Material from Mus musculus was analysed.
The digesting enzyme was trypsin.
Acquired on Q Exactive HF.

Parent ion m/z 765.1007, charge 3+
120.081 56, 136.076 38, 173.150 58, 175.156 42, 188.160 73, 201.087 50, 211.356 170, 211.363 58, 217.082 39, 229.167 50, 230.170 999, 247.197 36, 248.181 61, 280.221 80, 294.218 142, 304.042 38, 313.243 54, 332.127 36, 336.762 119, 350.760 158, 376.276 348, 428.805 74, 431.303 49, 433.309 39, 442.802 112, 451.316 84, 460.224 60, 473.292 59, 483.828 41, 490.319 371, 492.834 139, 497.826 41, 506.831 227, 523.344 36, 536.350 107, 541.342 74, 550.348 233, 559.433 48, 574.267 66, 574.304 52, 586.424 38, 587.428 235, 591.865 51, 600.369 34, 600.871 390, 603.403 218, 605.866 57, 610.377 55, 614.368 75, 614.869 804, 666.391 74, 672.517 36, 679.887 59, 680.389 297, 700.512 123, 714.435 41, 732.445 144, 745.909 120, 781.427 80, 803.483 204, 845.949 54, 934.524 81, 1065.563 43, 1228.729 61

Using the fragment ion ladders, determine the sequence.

The 3+ precursor at m/z 765.1007 corresponds to a neutral mass of 2292.280 Da.

In the y series, reading runs from the C-terminus and begins at water plus a proton (19.018):
y1 376.276: +357.258 = K(+229.16)
y2 490.319: +114.043 = N
y3 603.403: +113.084 = L/I
y4 732.445: +129.042 = E
y5 803.483: +71.038 = A
y6 934.524: +131.041 = M
y7 1065.563: +131.039 = M
Intact peptide (MH+) less the final y ion: 1227.72 = a gap (residues unknown)

b-ion series, N-terminus onward, starting at 1.007 (a proton):
b1 587.428: +586.421 = K(+229.16) with the terminal +229.16
b2 700.512: +113.084 = L/I
b? 1228.729: +528.217 = a gap (residues unknown)

These steps get as far as (tmt)-K(tmt)L<gap 528.217>MMAELNK(tmt), leaving the gaps open. Mass does not tell L from I, so L stands for either.

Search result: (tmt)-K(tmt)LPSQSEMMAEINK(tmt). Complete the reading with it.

528.217 Da is PSQSE, whose residues add up to 528.218.
The peptide's calculated mass is 2292.279 Da.

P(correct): 99%
Matched peaks: [(230.17, "cleaved tag"), (614.87, "b7²⁺"), (490.32, "y2"), (376.28, "y1"), (680.39, "b8²⁺"), (587.43, "b1"), (550.35, "b6²⁺"), (506.83, "b5²⁺"), (603.40, "y3"), (803.48, "y5"), (350.76, "b2²⁺"), (732.45, "y4"), (294.22, "b1²⁺"), (700.51, "b2"), (745.91, "b9²⁺"), (442.80, "b4²⁺"), (934.52, "y6"), (781.43, "b10²⁺"), (541.34, "b6-H2O²⁺"), (1228.73, "b7"), (473.29, "y2-NH3"), (605.87, "b7-H2O²⁺"), (845.95, "b11²⁺"), (201.09, "int AE"), (559.43, "a1"), (1065.56, "y7"), (714.44, "y4-H2O"), (497.83, "b5-H2O²⁺"), (217.08, "int SE"), (672.52, "a2"), (332.13, "int MAE")]